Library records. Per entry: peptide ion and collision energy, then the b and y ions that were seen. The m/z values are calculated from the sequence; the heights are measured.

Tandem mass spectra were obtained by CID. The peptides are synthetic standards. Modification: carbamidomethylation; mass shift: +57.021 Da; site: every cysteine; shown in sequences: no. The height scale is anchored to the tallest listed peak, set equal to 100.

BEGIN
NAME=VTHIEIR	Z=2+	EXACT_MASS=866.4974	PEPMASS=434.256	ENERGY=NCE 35
175.119,2 "y1"
201.123,4 "b2"
288.203,21 "y2"
334.198,100 "y5 2+"
338.182,9 "b3"
384.722,23 "y6 2+"
417.246,16 "y3"
451.266,3 "b4"
530.330,21 "y4"
580.309,13 "b5"
667.389,15 "y5"
693.393,1 "b6"
768.436,1 "y6"
END

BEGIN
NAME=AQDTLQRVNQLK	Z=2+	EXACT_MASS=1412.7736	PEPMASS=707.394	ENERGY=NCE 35
260.197,8 "y2"
315.130,5 "b3"
388.255,3 "y3"
416.178,4 "b4"
443.267,4 "y7 2+"
499.809,4 "y8 2+"
502.298,16 "y4"
513.770,6 "b9 2+"
529.262,5 "b5"
550.333,79 "y9 2+"
577.799,14 "b10 2+"
601.367,100 "y5"
607.846,24 "y10 2+"
634.341,5 "b11 2+"
657.320,3 "b6"
671.875,7 "y11 2+"
757.468,17 "y6"
813.421,20 "b7"
885.526,22 "y7"
912.490,26 "b8"
998.611,11 "y8"
1026.533,23 "b9"
1099.658,6 "y9"
1154.591,29 "b10"
1214.685,14 "y10"
1267.675,27 "b11"
END

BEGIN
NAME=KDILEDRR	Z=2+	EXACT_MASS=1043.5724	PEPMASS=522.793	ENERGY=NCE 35
175.119,14 "y1"
244.129,5 "b2"
288.148,2 "y4 2+"
300.174,1 "b5 2+"
331.220,33 "y2"
344.690,2 "y5 2+"
357.213,3 "b3"
357.687,2 "b6 2+"
401.233,100 "y6 2+"
435.738,3 "b7 2+"
446.247,4 "y3"
458.746,30 "y7 2+"
470.297,4 "b4"
575.290,2 "y4"
599.340,5 "b5"
688.374,2 "y5"
714.367,41 "b6"
801.458,3 "y6"
870.468,10 "b7"
916.485,1 "y7"
END

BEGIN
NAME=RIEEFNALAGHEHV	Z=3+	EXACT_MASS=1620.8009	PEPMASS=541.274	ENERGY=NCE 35
255.145,4 "y2"
261.127,4 "y4 2+"
270.192,2 "b2"
289.638,6 "y5 2+"
325.156,17 "y6 2+"
338.177,4 "b5 2+"
381.698,17 "y7 2+"
384.188,6 "y3"
395.198,14 "b6 2+"
399.235,7 "b3"
417.217,10 "y8 2+"
430.717,56 "b7 2+"
474.238,8 "y9 2+"
487.259,13 "b8 2+"
521.247,10 "y4"
522.777,10 "b9 2+"
528.278,13 "b4"
578.268,52 "y5"
612.294,2 "y11 2+"
619.817,5 "b11 2+"
649.305,100 "y6"
675.346,14 "b5"
676.815,7 "y12 2+"
684.339,14 "b12 2+"
733.357,1 "y13 2+"
752.868,38 "b13 2+"
762.389,33 "y7"
789.389,27 "b6"
833.426,9 "y8"
860.426,68 "b7"
947.469,2 "y9"
973.510,9 "b8"
1044.547,2 "b9"
1101.569,2 "b10"
END

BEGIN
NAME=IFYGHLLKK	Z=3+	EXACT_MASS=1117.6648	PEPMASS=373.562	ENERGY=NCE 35
147.113,1 "y1"
261.160,13 "b2"
309.655,1 "b5 2+"
319.721,1 "y5 2+"
348.232,3 "y6 2+"
429.763,100 "y7 2+"
503.298,38 "y8 2+"
END

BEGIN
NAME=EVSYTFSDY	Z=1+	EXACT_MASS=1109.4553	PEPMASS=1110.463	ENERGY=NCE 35
316.150,2 "b3"
384.140,9 "y3"
479.214,4 "b4"
531.209,20 "y4"
580.261,23 "b5"
632.256,52 "y5"
727.330,39 "b6"
795.320,33 "y6"
814.362,19 "b7"
882.352,53 "y7"
929.389,100 "b8"
END

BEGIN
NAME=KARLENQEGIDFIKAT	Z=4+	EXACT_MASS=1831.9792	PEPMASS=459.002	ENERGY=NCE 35
235.166,5 "b4 2+"
290.179,14 "y5 2+"
319.198,9 "y3"
323.842,3 "b8 3+"
342.849,7 "b9 3+"
347.692,26 "y6 2+"
380.544,8 "b10 3+"
404.234,3 "y7 2+"
418.886,25 "b11 3+"
420.738,3 "b7 2+"
432.282,25 "y4"
467.909,4 "b12 3+"
485.259,15 "b8 2+"
505.604,7 "b13 3+"
513.770,100 "b9 2+"
561.295,4 "y10 2+"
570.312,45 "b10 2+"
571.981,12 "b15 3+"
579.350,20 "y5"
627.826,34 "b11 2+"
694.377,27 "y6"
701.360,6 "b12 2+"
757.902,1 "b13 2+"
END

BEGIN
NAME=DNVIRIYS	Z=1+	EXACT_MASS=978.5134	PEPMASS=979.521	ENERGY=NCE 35
329.146,3 "b3"
442.230,2 "b4"
598.331,11 "b5"
651.382,3 "y5"
711.415,4 "b6"
750.451,2 "y6"
864.494,100 "y7"
874.478,17 "b7"
END

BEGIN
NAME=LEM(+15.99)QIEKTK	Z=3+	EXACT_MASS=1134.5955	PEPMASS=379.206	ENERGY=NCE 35
147.113,4 "y1"
243.134,27 "b2"
248.160,3 "y2"
309.695,1 "y5 2+"
373.724,72 "y6 2+"
444.728,1 "b7 2+"
447.242,100 "y7 2+"
495.252,9 "b8 2+"
505.298,10 "y4"
511.763,93 "y8 2+"
518.228,7 "b4"
618.382,3 "y5"
631.312,3 "b5"
END

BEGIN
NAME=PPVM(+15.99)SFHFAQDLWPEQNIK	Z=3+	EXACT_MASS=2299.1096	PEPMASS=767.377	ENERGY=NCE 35
260.197,2 "y2"
294.181,3 "b3"
374.240,2 "y3"
406.692,5 "b7 2+"
441.217,2 "b4"
457.740,4 "y7 2+"
480.226,9 "b8 2+"
502.298,4 "y4"
514.282,2 "y8 2+"
515.744,10 "b9 2+"
528.249,2 "b5"
571.796,2 "y9 2+"
579.774,20 "b10 2+"
631.341,5 "y5"
635.825,3 "y10 2+"
637.287,73 "b11 2+"
671.344,3 "y11 2+"
675.317,4 "b6"
693.829,76 "b12 2+"
728.394,100 "y6"
744.878,8 "y12 2+"
786.869,37 "b13 2+"
812.376,13 "b7"
813.407,5 "y13 2+"
886.941,3 "y14 2+"
899.917,6 "b15 2+"
914.473,45 "y7"
930.457,3 "y15 2+"
959.444,7 "b8"
963.946,4 "b16 2+"
1003.975,2 "y16 2+"
1020.967,6 "b17 2+"
1027.557,14 "y8"
1030.481,5 "b9"
1053.509,2 "y17 2+"
1077.509,8 "b18 2+"
1102.036,5 "y18 2+"
1142.584,10 "y9"
1158.540,2 "b10"
1270.643,8 "y10"
1273.567,4 "b11"
1341.680,2 "y11"
1386.651,6 "b12"
1488.748,1 "y12"
1572.730,2 "b13"
END

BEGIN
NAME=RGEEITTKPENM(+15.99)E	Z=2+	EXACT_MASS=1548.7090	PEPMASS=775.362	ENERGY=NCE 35
409.139,5 "y3"
472.215,8 "b4"
571.296,19 "b10 2+"
585.299,8 "b5"
628.318,22 "b11 2+"
635.234,54 "y5"
686.347,8 "b6"
701.835,8 "b12 2+"
787.394,8 "b7"
864.377,3 "y7"
915.489,100 "b8"
965.424,3 "y8"
1141.585,8 "b10"
END

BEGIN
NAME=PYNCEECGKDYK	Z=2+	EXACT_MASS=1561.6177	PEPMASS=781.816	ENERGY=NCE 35
261.123,6 "b2"
310.176,62 "y2"
375.166,9 "b3"
425.203,14 "y3"
535.197,7 "b4"
553.298,4 "y4"
610.320,10 "y5"
627.232,15 "b10 2+"
651.758,39 "y10 2+"
664.240,9 "b5"
708.763,13 "b11 2+"
733.290,23 "y11 2+"
770.350,18 "y6"
793.282,7 "b6"
899.393,18 "y7"
953.313,6 "b7"
1010.334,4 "b8"
1028.435,15 "y8"
1138.429,19 "b9"
1188.466,14 "y9"
1253.456,100 "b10"
1302.509,26 "y10"
1416.520,11 "b11"
1465.572,3 "y11"
END

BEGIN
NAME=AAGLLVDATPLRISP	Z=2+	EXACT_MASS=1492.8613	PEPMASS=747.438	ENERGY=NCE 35
313.187,2 "b4"
426.271,6 "b5"
472.288,4 "y4"
525.340,9 "b6"
589.848,14 "b12 2+"
640.366,17 "b7"
646.390,17 "b13 2+"
676.401,9 "y13 2+"
682.425,40 "y6"
689.906,100 "b14 2+"
711.404,8 "b8"
783.472,13 "y7"
812.451,19 "b9"
854.509,9 "y8"
969.536,19 "y9"
1022.588,3 "b11"
1068.605,12 "y10"
1178.689,8 "b12"
1181.689,4 "y11"
1291.773,16 "b13"
1378.805,10 "b14"
END

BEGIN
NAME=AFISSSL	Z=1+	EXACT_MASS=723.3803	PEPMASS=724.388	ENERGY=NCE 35
219.134,10 "y2"
306.166,8 "y3"
332.197,21 "b3"
393.198,37 "y4"
419.229,45 "b4"
506.261,87 "b5"
593.293,100 "b6"
653.350,4 "y6"
END